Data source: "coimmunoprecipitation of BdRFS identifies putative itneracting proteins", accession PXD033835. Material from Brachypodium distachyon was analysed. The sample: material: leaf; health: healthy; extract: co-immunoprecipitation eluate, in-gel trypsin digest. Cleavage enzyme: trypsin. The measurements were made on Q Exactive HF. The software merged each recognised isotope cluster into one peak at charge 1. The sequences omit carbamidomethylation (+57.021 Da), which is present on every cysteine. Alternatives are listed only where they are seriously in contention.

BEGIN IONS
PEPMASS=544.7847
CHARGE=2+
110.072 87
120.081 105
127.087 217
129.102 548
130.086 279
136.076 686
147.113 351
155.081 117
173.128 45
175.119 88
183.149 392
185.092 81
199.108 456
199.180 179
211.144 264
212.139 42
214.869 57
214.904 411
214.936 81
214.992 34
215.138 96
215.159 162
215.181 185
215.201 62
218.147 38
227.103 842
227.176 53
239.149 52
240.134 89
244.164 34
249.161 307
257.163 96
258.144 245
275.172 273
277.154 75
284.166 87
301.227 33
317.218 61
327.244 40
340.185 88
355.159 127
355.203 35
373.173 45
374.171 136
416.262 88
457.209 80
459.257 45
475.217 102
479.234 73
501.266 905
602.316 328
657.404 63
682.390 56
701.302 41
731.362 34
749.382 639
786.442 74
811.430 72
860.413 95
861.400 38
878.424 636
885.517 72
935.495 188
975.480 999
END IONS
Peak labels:
y1	147.113
y2	275.172
y4	501.266
y5	602.316
y6	749.382
y7	878.424
y8	975.480
b2	211.144
b3	340.185
y1-18	129.102
y1-17	130.086
y2-18	257.163
y2-17	258.144
y6-18	731.362
y7-18	860.413
y7-17	861.400
y8-18^2	479.234
a2	183.149
internal TP	199.108
internal PE	227.103
internal PEQ	355.159
internal PEF	374.171
internal PEFT	475.217
imm F	120.081
Proposed peptide: LPEFTPEQK (99%)
Modified residues: none
Molecular formula: C50H77N11O16
Bond coverage: 7 of 8
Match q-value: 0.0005
Protein: Beta-glucosidase (LOC100822045, I1I8G4)
Precursor neutral mass: 1087.555 Da
Residues the ladder does not order: P6-E7